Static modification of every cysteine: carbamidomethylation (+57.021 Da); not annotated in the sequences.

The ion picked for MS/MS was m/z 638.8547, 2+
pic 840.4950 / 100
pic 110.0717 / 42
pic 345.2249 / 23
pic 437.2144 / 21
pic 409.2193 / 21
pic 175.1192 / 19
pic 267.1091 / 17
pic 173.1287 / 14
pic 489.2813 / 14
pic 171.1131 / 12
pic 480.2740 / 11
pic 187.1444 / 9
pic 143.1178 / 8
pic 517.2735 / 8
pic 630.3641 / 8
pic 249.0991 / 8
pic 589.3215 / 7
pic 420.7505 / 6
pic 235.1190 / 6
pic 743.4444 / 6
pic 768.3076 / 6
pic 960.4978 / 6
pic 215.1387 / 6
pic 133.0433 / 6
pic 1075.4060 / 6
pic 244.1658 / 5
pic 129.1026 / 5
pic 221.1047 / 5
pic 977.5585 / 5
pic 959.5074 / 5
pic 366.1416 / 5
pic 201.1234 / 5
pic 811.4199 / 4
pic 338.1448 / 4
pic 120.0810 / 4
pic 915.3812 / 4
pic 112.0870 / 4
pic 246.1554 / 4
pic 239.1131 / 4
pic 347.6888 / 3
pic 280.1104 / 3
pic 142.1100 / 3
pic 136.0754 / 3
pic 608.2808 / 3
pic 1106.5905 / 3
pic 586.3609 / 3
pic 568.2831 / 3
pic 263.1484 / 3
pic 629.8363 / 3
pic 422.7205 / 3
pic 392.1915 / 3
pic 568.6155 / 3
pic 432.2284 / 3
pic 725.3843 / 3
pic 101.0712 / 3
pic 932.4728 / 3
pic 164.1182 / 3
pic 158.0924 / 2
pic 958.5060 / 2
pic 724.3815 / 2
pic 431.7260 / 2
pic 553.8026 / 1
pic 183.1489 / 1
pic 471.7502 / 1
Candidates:
1. VAEHPLLGDGIR [firm, 99%]
Matched intensity: 70%
Backbone bonds with an ion: 9 of 11
Taxon: Frankia alni
Neutral mass: 1275.695 Da
Order not shown by the fragments: G8-D9, G10-I11
What each peak is: {"imm H": 110.0717, "imm R-NH3": 112.0870, "a2+": 143.1178, "y1-NH3+": 158.0924, "b2+": 171.1131, "y1+": 175.1192, "int HP": 235.1190, "int EH-CO": 239.1131, "int EH-H2O": 249.0991, "int EH": 267.1091, "int AEH": 338.1448, "y3+": 345.2249, "a4+": 409.2193, "y8++": 420.7505, "b4+": 437.2144, "y9-H2O++": 480.2740, "y9++": 489.2813, "y5+": 517.2735, "y10++": 553.8026, "y11++": 589.3215, "y6+": 630.3641, "y7+": 743.4444, "y8+": 840.4950, "y9+": 977.5585, "y10+": 1106.5905}

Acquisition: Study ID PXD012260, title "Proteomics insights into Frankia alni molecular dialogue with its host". organism=Frankia alni ACN14a. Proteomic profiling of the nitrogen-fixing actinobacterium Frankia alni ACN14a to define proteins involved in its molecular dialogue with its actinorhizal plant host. Proteolysis was carried out with trypsin. MS/MS acquired on Q Exactive.